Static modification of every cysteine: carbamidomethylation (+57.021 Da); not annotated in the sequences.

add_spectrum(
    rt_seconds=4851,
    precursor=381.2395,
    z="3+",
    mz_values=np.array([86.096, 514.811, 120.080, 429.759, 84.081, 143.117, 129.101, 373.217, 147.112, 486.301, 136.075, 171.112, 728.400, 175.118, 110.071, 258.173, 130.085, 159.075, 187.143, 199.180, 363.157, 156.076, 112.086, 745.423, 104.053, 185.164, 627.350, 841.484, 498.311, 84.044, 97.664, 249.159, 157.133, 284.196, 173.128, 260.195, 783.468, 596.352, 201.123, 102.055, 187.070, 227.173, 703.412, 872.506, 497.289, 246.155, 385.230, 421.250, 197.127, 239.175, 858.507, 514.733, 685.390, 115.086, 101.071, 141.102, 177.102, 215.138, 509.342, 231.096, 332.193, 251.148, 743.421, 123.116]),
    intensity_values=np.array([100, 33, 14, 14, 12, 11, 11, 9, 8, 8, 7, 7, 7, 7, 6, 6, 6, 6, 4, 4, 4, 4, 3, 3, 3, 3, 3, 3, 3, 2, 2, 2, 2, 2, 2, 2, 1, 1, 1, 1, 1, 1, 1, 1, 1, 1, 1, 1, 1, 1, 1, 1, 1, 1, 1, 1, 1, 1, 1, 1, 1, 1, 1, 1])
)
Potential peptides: {"LGLLTELRAR": 0.99}
Mods: none
Bonds covered: 7 of 9
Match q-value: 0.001
Neutral mass: 1140.697 Da
Order taken from the database: T5-E6, L7-R8
Assigned peaks: 86.096 -> L/I immonium | 514.811 -> y9++ | 429.759 -> y7++ | 143.117 -> a2 | 373.217 -> y6++ | 486.301 -> y8++ | 171.112 -> b2 | 728.400 -> y6-NH3 | 175.118 -> y1 | 258.173 -> y4++ | 187.143 -> int(LT-CO) | 199.180 -> int(LL-CO) | 112.086 -> R-NH3 immonium | 745.423 -> y6 | 627.350 -> y5-NH3 | 841.484 -> y7-NH3 | 498.311 -> y4-NH3 | 84.044 -> E-H2O immonium | 284.196 -> b3 | 102.055 -> E immonium | 227.173 -> int(LL) | 246.155 -> y2 | 385.230 -> y3-NH3 | 421.250 -> y7-NH3++ | 197.127 -> int(LT-H2O) | 858.507 -> y7 | 215.138 -> int(LT) | 231.096 -> int(TE)

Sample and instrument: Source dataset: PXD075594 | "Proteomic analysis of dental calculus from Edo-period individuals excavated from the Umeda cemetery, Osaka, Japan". Recorded for this sample: organism: Homo sapiens; material: dental calculus (archaeological). For digestion, trypsin was used. Peptides were fragmented with HCD and the spectra were recorded on Q Exactive Plus.